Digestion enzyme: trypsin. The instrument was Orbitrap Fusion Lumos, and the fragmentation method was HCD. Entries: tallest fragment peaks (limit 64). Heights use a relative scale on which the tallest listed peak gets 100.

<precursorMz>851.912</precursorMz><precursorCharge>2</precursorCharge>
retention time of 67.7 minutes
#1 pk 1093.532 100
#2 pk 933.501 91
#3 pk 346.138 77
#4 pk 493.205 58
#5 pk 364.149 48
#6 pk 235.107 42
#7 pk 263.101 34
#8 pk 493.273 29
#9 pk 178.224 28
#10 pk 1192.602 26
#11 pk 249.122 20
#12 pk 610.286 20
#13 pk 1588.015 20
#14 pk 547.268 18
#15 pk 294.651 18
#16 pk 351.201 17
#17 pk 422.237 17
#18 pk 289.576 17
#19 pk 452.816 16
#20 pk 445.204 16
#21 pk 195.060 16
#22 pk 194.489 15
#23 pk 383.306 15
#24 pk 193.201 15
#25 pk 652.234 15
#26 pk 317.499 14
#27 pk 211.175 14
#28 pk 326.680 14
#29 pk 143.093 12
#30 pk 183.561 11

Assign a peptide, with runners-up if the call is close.
DFTFVC(cam)PTEIAAFGK (high)

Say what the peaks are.
  351.201 y3
  422.237 y4
  493.273 y5
  933.501 y9
  1093.532 y10
  547.268 y10²⁺
  1192.602 y11
  263.101 b2
  364.149 b3
  610.286 b5
  346.138 b3-H2O
  493.205 b4-H2O
  235.107 a2
  249.122 int FT

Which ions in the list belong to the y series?
y3, y4, y5, y9, y10 and y11.

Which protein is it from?
Alkyl hydroperoxide reductase C (MSMEG_4891, A0R1V9), residues 56 to 70.

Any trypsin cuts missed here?
None were missed.

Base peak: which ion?
The ion y10 accounts for m/z 1093.532: the last 10 residues (CPTEIAAFGK), charge 1+.